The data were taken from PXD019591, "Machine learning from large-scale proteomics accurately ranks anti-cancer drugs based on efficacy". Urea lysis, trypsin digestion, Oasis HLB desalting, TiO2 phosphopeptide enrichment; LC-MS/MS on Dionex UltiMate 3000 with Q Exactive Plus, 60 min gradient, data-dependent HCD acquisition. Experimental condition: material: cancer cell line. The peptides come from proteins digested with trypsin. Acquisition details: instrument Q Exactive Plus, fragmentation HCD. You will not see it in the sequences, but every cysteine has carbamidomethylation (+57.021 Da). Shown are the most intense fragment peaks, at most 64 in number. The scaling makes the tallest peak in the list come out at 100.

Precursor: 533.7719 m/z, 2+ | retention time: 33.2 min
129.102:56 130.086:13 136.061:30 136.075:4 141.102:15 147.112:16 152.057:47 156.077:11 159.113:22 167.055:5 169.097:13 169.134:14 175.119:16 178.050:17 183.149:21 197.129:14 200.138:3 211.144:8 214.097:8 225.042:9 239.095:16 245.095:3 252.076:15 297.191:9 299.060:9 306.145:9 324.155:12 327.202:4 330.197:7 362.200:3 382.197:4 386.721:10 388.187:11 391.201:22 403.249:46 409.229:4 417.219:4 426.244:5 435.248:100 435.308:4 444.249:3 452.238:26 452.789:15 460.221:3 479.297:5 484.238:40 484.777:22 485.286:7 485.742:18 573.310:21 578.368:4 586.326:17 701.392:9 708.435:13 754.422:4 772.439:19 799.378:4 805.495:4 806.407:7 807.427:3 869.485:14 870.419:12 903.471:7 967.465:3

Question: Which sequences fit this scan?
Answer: VPAKLS(ph)PM(ox)K (0.99)

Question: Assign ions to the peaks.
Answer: 435.25 -> y8-H3PO4 2+, 129.10 -> y1-H2O, 484.24 -> y8 2+, 452.24 -> y8-CH4SO 2+, 391.20 -> y3, 573.31 -> y5-H3PO4, 772.44 -> y7-H3PO4, 147.11 -> y1, 169.13 -> a2, 197.13 -> b2, 869.49 -> y8-H3PO4, 130.09 -> y1-NH3, 870.42 -> y7, 386.72 -> y7-H3PO4 2+, 297.19 -> internal PAK, 903.47 -> y8-CH4SO, 799.38 -> y6, 327.20 -> y3-CH4SO, 578.37 -> b6-H3PO4, 967.47 -> y8, 460.22 -> y4-H3PO4

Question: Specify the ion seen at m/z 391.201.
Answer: m/z 391.201 is labelled y3, which refers to the last 3 residues (PMK), charge 1+.

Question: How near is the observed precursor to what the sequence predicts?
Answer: We calculate m/z 533.7720, so the error is -0.1 ppm.

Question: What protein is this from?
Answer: Nuclear pore complex protein Nup214 (NUP214, P35658), residues 935 to 943.

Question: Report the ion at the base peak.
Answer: Peak m/z 435.248 -> y8-H3PO4 2+: the last 8 residues (PAKLSPMK), charge 2+ after loss of phosphoric acid.